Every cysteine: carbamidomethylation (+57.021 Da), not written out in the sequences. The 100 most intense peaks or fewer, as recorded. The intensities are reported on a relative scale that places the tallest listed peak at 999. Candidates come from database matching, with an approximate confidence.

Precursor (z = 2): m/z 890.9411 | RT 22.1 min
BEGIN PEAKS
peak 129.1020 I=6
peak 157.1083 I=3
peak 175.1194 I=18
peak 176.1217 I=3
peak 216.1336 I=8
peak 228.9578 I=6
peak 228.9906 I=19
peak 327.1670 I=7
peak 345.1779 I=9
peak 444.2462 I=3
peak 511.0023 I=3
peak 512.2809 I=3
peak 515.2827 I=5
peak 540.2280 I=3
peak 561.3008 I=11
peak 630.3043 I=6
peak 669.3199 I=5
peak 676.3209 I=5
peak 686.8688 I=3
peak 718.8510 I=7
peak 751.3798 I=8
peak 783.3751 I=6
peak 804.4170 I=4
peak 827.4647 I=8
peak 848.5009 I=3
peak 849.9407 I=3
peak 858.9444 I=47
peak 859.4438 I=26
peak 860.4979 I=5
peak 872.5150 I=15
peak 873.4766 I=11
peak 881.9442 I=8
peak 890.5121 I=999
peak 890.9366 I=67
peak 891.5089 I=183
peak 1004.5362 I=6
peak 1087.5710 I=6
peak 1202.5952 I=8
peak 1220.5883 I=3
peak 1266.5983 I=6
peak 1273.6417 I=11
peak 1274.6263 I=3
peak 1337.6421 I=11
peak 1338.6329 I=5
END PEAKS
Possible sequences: {"SKEVADM[Oxidation]ISKDEGTVR": 0.99}
Formula: C72H125N21O29S
Calculated mass: 1779.8673 Da
Error: +0.2 ppm
Peak labels: 157.1083: y1-H2O, 175.1194: y1, 176.1217: y1 isotope, 216.1336: b2, 327.1670: b3-H2O, 345.1779: b3, 444.2462: b4, 515.2827: b5, 561.3008: y5, 630.3043: b6, 669.3199: y12++, 676.3209: y6, 718.8510: y13++, 751.3798: y14-CH4SO++, 783.3751: y14++, 804.4170: y7, 858.9444: parent-CH4SO++, 859.4438: parent-CH4SO++ isotope, 881.9442: parent-H2O++, 890.9366: parent++, 1004.5362: y9, 1087.5710: y10-CH4SO, 1202.5952: b11-H2O, 1220.5883: b11, 1266.5983: y11, 1273.6417: y12-CH4SO, 1337.6421: y12

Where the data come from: Proteolytic enzyme: trypsin. Instrument: Orbitrap Exploris 480 (fragmentation by HCD).